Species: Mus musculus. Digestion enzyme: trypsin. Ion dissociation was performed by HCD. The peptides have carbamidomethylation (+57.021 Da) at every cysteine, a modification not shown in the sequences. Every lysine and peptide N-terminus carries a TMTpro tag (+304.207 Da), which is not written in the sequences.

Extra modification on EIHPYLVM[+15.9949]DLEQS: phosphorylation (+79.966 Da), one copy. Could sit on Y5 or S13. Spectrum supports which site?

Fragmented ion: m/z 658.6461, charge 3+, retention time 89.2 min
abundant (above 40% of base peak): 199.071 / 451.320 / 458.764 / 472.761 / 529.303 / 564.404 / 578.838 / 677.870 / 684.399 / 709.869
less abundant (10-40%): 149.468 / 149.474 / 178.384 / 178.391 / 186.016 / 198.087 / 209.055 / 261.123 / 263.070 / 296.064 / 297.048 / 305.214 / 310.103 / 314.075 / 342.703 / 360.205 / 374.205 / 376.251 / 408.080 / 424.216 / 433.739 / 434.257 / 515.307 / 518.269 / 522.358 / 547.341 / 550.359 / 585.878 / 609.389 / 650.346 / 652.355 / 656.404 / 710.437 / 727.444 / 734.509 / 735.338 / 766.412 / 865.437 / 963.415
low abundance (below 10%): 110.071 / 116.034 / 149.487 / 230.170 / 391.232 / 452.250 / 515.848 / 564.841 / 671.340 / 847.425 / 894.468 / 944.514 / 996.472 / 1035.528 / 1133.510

The location is S13: EIHPYLVM[+15.9949]DLEQS[+79.9663]. Modification at S13 explains b6^2 at 529.303, b7^2 at 578.838 and b9^2 at 709.869; modification at Y5 does not.

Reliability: very strong
Identified fragments: 186.016 -> y1, 314.075 -> y2, 434.257 -> b1, 547.341 -> b2, 684.399 -> b3, 342.703 -> b3^2, 391.232 -> b4^2, 944.514 -> b5, 472.761 -> b5^2, 529.303 -> b6^2, 578.838 -> b7^2, 652.355 -> b8^2, 709.869 -> b9^2, 766.412 -> b10^2, 296.064 -> y2-H2O, 297.048 -> y2-NH3, 656.404 -> a3, 261.123 -> int PY, 263.070 -> int M[+15.9949]D, 374.205 -> int PYL, 735.338 -> int PYLVM[+15.9949]D, 110.071 -> immonium H, 305.214 -> tag ion